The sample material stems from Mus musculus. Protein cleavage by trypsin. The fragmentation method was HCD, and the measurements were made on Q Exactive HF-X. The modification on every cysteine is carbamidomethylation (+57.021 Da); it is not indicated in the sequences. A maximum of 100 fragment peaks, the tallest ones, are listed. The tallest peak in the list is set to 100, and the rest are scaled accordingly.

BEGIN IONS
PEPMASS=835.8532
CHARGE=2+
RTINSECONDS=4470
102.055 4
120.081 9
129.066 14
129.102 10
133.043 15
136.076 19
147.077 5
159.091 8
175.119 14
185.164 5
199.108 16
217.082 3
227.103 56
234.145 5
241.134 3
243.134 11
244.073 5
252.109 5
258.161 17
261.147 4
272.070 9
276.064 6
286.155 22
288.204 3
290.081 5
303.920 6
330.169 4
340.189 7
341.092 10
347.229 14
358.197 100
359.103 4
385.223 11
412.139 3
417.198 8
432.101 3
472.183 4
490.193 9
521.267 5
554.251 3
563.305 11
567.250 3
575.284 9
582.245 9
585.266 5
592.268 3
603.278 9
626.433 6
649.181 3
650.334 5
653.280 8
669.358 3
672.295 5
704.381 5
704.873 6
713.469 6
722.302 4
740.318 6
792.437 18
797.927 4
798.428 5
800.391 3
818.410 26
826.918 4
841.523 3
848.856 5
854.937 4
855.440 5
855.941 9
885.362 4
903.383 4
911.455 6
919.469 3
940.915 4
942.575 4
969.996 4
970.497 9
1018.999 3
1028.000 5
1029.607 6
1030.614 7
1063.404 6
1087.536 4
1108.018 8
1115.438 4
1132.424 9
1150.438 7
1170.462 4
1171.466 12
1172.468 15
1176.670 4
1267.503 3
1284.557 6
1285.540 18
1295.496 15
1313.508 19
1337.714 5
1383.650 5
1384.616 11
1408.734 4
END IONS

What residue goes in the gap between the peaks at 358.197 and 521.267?
The interval measures 163.070 and matches tyrosine (Y), residue mass 163.063.

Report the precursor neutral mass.
(m/z − 1.00728) × 2 = 1669.692 Da.

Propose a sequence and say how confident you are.
NHCGIASYCSYPEI
Certainty: 0.99
Other possibilities: none

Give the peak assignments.
102.055 -> immonium E, 133.043 -> immonium C(cam), 136.076 -> immonium Y, 243.134 -> y_2-H2O, 252.109 -> b_2, 261.147 -> y_2, 340.189 -> y_3-H2O, 358.197 -> y_3, 412.139 -> b_3, 521.267 -> y_4, 554.251 -> a_5, 582.245 -> b_5, 653.280 -> b_6, 722.302 -> b_7-H2O, 740.318 -> b_7, 885.362 -> b_8-H2O, 903.383 -> b_8, 1063.404 -> b_9, 1132.424 -> b_10-H2O, 1150.438 -> b_10, 1295.496 -> b_11-H2O, 1313.508 -> b_11
Likely also present: ECCDTQDSVACFSTQSPLLKR, charge 3, m/z 834.71; its peaks: 175.119 -> y_1, 290.081 -> b_2, 626.433 -> y_5, 713.469 -> y_6, 841.523 -> y_7, 942.575 -> y_8, 1029.607 -> y_9, 1176.670 -> y_10